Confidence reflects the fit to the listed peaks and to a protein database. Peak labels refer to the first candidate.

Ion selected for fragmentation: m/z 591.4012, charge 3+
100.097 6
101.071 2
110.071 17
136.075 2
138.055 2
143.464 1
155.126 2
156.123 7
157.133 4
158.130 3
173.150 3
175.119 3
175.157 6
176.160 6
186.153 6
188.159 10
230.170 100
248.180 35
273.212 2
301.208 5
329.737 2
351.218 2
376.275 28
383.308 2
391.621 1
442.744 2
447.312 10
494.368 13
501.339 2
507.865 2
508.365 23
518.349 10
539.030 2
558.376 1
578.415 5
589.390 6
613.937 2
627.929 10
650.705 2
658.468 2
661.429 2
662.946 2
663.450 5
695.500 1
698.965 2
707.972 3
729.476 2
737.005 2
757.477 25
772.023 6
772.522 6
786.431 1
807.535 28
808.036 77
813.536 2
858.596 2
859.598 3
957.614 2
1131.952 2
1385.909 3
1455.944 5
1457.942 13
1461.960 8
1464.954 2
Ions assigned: {"376.275": "y_1 +K(tmt)", "447.312": "y_2 +A", "518.349": "y_3 +A", "589.390": "y_4 +A", "757.477": "y_6 +PA", "301.208": "b_1 +(tmt)-A", "658.468": "b_2 +K(tmt)", "329.737": "b_2^2", "508.365": "b_3^2 +K(tmt)", "627.929": "b_6^2 +PAA", "663.450": "b_7^2 +A", "698.965": "b_8^2 +A", "273.212": "a_1", "230.170": "intact tag"}
Leading candidate: (tmt)-AK(tmt)K(tmt)PAAAAK(tmt)
Probability: 99%
Elemental formula: C70[13C]16H150N16[15N]4O18
Monoisotopic mass: 1771.1855 Da
Mass error: -2.1 ppm
Intensity explained: 42%
Bond coverage: 7 of 8

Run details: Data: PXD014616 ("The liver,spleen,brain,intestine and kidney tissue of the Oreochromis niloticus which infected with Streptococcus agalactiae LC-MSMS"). Sample from Oreochromis niloticus niloticus. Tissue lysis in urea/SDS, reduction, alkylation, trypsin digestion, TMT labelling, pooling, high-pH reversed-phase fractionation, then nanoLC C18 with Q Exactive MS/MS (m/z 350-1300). Experimental condition: fraction: 10. Digested with trypsin. Fragment spectra were generated by HCD and measured on Q Exactive.